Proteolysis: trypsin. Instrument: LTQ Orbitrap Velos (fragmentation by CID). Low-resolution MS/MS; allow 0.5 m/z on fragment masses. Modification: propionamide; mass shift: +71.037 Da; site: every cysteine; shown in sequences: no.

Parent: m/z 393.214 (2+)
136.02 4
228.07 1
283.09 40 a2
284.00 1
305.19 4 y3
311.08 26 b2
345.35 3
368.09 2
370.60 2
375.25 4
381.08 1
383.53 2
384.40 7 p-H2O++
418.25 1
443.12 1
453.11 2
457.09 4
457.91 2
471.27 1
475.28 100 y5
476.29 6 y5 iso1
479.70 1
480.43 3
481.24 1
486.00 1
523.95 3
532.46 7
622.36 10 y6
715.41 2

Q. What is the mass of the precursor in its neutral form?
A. 784.413 Da, i.e. (m/z − 1.00728) × 2.

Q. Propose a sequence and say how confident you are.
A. YFGIASK - 99%

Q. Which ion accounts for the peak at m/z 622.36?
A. The ion at m/z 622.36 is y6, corresponding to the last 6 residues (FGIASK), charge 1+.